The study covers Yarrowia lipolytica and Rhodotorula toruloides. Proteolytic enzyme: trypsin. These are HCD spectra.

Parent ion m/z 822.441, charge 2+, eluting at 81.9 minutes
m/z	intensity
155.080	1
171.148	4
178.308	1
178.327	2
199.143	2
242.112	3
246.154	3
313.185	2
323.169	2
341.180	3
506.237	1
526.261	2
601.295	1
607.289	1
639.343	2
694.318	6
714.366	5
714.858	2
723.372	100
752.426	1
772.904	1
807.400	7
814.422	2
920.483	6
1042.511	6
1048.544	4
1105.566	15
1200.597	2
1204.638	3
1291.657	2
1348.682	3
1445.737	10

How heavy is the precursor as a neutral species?
M = (m/z − 1.00728) × 2 = 1642.867 Da.

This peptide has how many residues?
16 residues in total.

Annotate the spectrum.
155.080 = int. PG; 171.148 = a2; 199.143 = b2; 242.112 = int. PGS; 246.154 = y2; 341.180 = int. VPGS; 506.237 = y4; 526.261 = int. PGSVGQ; 607.289 = y5; 694.318 = y6; 714.366 = y14-H2O²⁺; 714.858 = y14-NH3²⁺; 723.372 = y14²⁺; 772.904 = y15²⁺; 807.400 = y7; 920.483 = y8; 1048.544 = y9; 1105.566 = y10; 1204.638 = y11; 1291.657 = y12; 1348.682 = y13; 1445.737 = y14

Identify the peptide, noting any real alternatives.
VVPGSVGQLLSTMEAR (99%)

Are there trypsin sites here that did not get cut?
Missed cleavages: none.

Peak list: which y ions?
y2, y4, y5, y6, y7, y8, y9, y10, y11, y12, y13, y14 and y15.

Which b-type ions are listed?
b2.

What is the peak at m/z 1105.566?
What appears at m/z 1105.566 is y10, namely the last 10 residues (GQLLSTMEAR), charge 1+.